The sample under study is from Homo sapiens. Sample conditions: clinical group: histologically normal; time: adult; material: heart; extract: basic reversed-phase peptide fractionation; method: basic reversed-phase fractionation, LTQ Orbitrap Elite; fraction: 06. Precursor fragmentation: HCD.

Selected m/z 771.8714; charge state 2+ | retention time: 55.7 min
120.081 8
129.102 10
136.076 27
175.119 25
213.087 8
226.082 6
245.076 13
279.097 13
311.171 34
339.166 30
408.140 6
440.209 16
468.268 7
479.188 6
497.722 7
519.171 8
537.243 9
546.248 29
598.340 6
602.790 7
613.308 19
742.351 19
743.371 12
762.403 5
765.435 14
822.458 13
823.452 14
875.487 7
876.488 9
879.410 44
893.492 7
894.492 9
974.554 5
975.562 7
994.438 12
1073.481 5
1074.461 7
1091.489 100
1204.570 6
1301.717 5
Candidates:
#1 (pyro)-QNLLPDHEYQFR	0.99
Modifications: cyclisation to pyroglutamate on the N-terminus
Formula: C70H99N19O21
Intensity explained: 71%
Cleavages seen: 8 of 11
Protein: Titin (TTN, Q8WZ42)
Neutral mass: 1541.728 Da
Order not shown by the fragments: Q1-N2, Y9-F11
Labelled peaks:
| m/z | ion |
|---|---|
| 120.081 | F immonium |
| 136.076 | Y immonium |
| 175.119 | y1 |
| 213.087 | internal-PD |
| 226.082 | b2 |
| 311.171 | a3 |
| 339.166 | b3 |
| 440.209 | y6^2 |
| 479.188 | internal-PDHE |
| 497.722 | y7^2 |
| 537.243 | y8-18^2 |
| 546.248 | y8^2 |
| 602.790 | y9^2 |
| 613.308 | y4 |
| 742.351 | y5 |
| 879.410 | y6 |
| 994.438 | y7 |
| 1073.481 | y8-18 |
| 1074.461 | y8-17 |
| 1091.489 | y8 |
| 1204.570 | y9 |